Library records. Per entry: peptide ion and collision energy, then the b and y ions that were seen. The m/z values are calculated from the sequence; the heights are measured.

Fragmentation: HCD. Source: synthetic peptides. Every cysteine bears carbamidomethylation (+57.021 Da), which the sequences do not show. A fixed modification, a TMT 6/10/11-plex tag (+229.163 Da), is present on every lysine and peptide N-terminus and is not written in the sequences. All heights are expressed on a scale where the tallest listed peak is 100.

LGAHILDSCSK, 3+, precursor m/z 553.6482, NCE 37
304.690 : 100 (b4 2+)
608.372 : 67 (b4)
471.313 : 63 (b3)
376.276 : 61 (y1)
825.397 : 42 (y5)
710.370 : 34 (y4)
938.481 : 26 (y6)
463.308 : 24 (y2)
361.232 : 19 (b5 2+)
623.338 : 17 (y3)
475.287 : 15 (b7 2+)
400.276 : 5 (b2)
721.456 : 5 (b5)
417.774 : 3 (b6 2+)
1051.566 : 3 (y7)
343.254 : 2 (b1)
518.803 : 2 (b8 2+)
949.567 : 2 (b7)
312.173 : 1 (y3 2+)

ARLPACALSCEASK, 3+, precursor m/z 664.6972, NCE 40
534.345 : 100 (y3)
463.308 : 89 (y2)
449.760 : 80 (b6 2+)
910.450 : 77 (y6)
376.276 : 62 (y1)
485.279 : 60 (b7 2+)
663.387 : 55 (y4)
541.821 : 43 (b8 2+)
823.418 : 42 (y5)
969.550 : 34 (b7)
665.352 : 27 (b10 2+)
585.337 : 26 (b9 2+)
729.873 : 24 (b11 2+)
229.158 : 20 (b2 2+)
457.308 : 17 (b2)
898.513 : 17 (b6)
1023.534 : 14 (y7)
369.745 : 13 (b5 2+)
1082.634 : 11 (b8)
738.482 : 9 (b5)
1169.666 : 9 (b9)
765.392 : 8 (b12 2+)
1458.740 : 7 (b11)
301.207 : 6 (b1)
334.226 : 5 (b4 2+)
808.908 : 5 (b13 2+)
1094.571 : 5 (y8)
1422.692 : 5 (y11)
285.700 : 3 (b3 2+)
1325.639 : 2 (y10)
1329.697 : 2 (b10)
1529.777 : 2 (b12)
232.158 : 1 (y2 2+)
412.213 : 1 (y5 2+)
667.445 : 1 (b4)
846.442 : 1 (y13 2+)
1616.809 : 1 (b13)

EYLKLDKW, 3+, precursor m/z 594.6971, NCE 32
610.868 : 100 (b6 2+)
562.355 : 58 (y2)
712.439 : 36 (y7 2+)
359.213 : 16 (b1)
790.466 : 11 (y4)
496.813 : 10 (b4 2+)
677.382 : 10 (y3)
553.355 : 8 (b5 2+)
574.366 : 8 (y5 2+)
630.908 : 8 (y6 2+)
522.276 : 7 (b2)
635.360 : 7 (b3)
205.097 : 6 (y1)
992.618 : 3 (b4)
1220.729 : 3 (b6)
1105.702 : 2 (b5)

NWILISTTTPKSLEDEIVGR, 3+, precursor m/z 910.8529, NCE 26
1079.612 : 100 (b15 2+)
573.336 : 89 (y5)
736.420 : 78 (y11 2+)
931.507 : 67 (y15 2+)
643.377 : 44 (b3)
756.461 : 44 (b4)
1044.591 : 44 (y17 2+)
530.292 : 33 (b2)
869.545 : 33 (b5)
988.049 : 33 (y16 2+)
1101.133 : 33 (y18 2+)
344.213 : 22 (b1)
444.293 : 22 (y4)
786.943 : 22 (y12 2+)
887.991 : 22 (y14 2+)
1022.098 : 22 (b14 2+)
1144.133 : 22 (b16 2+)
1278.720 : 22 (b19 2+)
1471.832 : 22 (y11)
175.119 : 11 (y1)
688.362 : 11 (y6)
837.467 : 11 (y13 2+)
956.577 : 11 (b6)
1017.521 : 11 (y9)
1250.209 : 11 (b18 2+)

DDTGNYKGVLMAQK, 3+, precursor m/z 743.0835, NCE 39
376.276 : 100 (y1)
460.224 : 66 (b2)
704.877 : 45 (b9 2+)
575.371 : 41 (y3)
655.343 : 38 (b8 2+)
706.412 : 38 (y4)
761.419 : 38 (b10 2+)
819.496 : 31 (y5)
345.197 : 28 (b1)
504.334 : 28 (y2)
626.832 : 28 (b7 2+)
732.336 : 28 (b5)
826.940 : 21 (b11 2+)
975.586 : 21 (y7)
410.252 : 14 (y5 2+)
884.513 : 14 (y12 2+)
862.458 : 10 (b12 2+)
895.399 : 10 (b6)
926.487 : 10 (b13 2+)
561.272 : 7 (b3)
618.293 : 7 (b4)
942.027 : 7 (y13 2+)
666.926 : 3 (y8 2+)
748.457 : 3 (y9 2+)

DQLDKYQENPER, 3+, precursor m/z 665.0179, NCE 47
175.119 : 100 (y1)
345.197 : 55 (b1)
701.367 : 38 (b4)
473.256 : 33 (b2)
401.214 : 27 (y3)
515.257 : 23 (y4)
529.816 : 20 (b5 2+)
586.340 : 10 (b3)
611.348 : 9 (b6 2+)
675.377 : 9 (b7 2+)
646.843 : 7 (y8 2+)
644.300 : 6 (y5)
935.422 : 5 (y7)
739.898 : 4 (b8 2+)
772.358 : 4 (y6)
796.920 : 4 (b9 2+)
304.162 : 2 (y2)
704.357 : 1 (y9 2+)